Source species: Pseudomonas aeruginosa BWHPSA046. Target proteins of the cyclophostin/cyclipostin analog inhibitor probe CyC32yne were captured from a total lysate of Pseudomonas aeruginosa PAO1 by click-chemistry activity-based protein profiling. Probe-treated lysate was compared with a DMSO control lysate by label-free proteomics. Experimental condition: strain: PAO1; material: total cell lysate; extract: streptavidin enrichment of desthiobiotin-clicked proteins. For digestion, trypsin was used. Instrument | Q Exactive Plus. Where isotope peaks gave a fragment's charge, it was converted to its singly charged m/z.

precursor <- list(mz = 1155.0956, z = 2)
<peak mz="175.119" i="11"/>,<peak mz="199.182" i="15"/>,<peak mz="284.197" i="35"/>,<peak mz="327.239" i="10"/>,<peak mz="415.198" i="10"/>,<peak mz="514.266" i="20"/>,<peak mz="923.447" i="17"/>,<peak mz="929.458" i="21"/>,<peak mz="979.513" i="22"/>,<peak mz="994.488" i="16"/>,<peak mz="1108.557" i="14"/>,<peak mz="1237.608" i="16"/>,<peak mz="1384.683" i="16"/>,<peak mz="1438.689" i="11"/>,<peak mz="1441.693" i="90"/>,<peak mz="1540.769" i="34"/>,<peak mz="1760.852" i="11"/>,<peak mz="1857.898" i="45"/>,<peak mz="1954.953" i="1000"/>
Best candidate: LIGAPPGYVGFEEGGYLTEAIR
Reliability: 99%
Not ruled out: none in contention
Calculated monoisotopic mass: 2308.1739 Da; Error: +1.2 ppm; Share of listed intensity explained: 96%; Source protein: Chaperone protein ClpB (clpB, Q9HVN5); Position in protein: 646-667; Species: Pseudomonas aeruginosa; Precursor neutral mass: 2308.177 Da; Order taken from the database: L1-G3, G7-Y8, G14-I21
Ion assignments: 175.119: y1, 199.182: a2, 284.197: b3, 415.198: int. PPGY, 514.266: int. PPGYV, 929.458: y17++, 979.513: y9, 1108.557: y10, 1237.608: y11, 1384.683: y12, 1441.693: y13, 1540.769: y14, 1760.852: y16, 1857.898: y17, 1954.953: y18